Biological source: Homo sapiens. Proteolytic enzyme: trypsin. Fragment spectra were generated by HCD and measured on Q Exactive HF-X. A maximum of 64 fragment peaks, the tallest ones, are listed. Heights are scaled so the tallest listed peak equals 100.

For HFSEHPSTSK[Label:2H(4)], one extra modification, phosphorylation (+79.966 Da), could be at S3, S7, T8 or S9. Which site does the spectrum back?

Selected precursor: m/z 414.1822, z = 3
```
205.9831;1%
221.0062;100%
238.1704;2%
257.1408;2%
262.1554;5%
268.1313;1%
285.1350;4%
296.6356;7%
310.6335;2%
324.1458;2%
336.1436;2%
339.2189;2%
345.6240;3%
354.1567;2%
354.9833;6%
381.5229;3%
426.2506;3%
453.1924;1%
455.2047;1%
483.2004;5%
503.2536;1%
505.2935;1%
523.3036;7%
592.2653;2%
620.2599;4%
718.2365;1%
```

Localization to S3 is in line with y5++ at 262.1554, y4 at 426.2506 and y5 at 523.3036; localization to S7 is not. Evidence: y5++ at 262.1554, y4 at 426.2506 and y5 at 523.3036. Fits S3. Does not fit T8. Agreement with y5++ at 262.1554, y4 at 426.2506 and y5 at 523.3036 is found for S3 but not for S9. The site is S3, that is, HFS[Phospho]EHPSTSK[Label:2H(4)].

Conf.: confident
Interpreted peaks:
523.3036	y5
262.1554	y5++
483.2004	b4-H3PO4
285.1350	b2
620.2599	b5-H3PO4
426.2506	y4
381.5229	parent-H3PO4+++
310.6335	b5-H3PO4++
354.1567	b3-H3PO4
257.1408	a2
238.1704	y2
339.2189	y3
503.2536	y9-H3PO4++
718.2365	b5
505.2935	y5-H2O